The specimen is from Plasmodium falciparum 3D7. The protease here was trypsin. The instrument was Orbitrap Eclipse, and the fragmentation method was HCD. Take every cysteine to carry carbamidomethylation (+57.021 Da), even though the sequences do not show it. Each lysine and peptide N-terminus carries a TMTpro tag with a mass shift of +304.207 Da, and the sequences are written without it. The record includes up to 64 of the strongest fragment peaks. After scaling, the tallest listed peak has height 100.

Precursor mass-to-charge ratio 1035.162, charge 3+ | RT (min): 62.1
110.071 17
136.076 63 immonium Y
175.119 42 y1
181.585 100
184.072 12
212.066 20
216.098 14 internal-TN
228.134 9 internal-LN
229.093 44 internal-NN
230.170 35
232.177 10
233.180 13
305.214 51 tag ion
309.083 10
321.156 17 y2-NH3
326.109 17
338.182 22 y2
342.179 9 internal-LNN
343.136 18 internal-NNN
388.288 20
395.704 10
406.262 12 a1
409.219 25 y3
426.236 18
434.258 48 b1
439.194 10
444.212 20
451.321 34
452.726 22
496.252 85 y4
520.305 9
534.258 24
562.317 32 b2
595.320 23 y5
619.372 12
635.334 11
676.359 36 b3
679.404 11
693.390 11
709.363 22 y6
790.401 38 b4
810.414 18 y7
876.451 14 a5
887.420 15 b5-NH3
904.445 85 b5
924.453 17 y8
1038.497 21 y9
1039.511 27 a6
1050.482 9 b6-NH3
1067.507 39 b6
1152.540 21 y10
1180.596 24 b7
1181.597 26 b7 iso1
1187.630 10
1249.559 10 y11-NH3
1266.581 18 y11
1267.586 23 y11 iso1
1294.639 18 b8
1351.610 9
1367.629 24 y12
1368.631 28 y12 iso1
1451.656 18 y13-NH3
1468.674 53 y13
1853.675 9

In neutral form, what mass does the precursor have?
3102.464 Da = 3 × (m/z − 1.00728).

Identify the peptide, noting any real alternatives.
{"EQNNNYLNNNITTNNNNTNVSAYR": 0.99}

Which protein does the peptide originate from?
Uncharacterized protein (PF3D7_1036900, A0A143ZYL5), residues 1557 to 1580.